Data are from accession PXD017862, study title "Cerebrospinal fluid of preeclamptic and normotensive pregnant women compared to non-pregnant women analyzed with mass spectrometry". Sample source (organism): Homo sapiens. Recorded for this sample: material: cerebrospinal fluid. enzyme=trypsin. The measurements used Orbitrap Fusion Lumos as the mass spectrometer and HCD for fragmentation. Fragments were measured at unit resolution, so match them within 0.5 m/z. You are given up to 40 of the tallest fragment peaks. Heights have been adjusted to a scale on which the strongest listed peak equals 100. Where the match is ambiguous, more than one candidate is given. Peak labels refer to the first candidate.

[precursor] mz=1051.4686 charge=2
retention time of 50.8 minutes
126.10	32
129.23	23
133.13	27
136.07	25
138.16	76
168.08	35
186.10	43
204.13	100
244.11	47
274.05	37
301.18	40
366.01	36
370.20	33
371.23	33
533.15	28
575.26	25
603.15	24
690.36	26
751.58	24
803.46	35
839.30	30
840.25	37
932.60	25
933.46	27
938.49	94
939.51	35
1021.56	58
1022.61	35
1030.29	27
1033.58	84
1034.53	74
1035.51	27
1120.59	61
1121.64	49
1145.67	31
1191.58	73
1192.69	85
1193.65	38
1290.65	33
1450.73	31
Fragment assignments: {"575.26": "y5", "690.36": "y6", "803.46": "y7", "932.60": "y8", "1033.58": "y9", "1120.59": "y10", "1191.58": "y11", "1290.65": "y12", "1450.73": "y13", "244.11": "b2", "301.18": "b3", "129.23": "y1-H2O", "370.20": "b4-H2O", "371.23": "b4-NH3", "533.15": "b5-H2O", "136.07": "Y immonium", "1121.64": "y10 isotope"}
Top hit: DQGSYTC[Carbamidomethyl]VASTELDQ[Deamidated]DLAK
Conf.: 0.90
Modifications: carbamidomethylation on C7 and deamidation on Q15
Formula: C86H136N22O37S
Mass error: +3.3 ppm
Explained intensity: 39%
From protein: Neurofascin (NFASC, O94856)
Protein positions: 586-604
Taxon: Homo sapiens
Order not fixed by the main ion series: D1-Q2, S4-T6, Q15-K19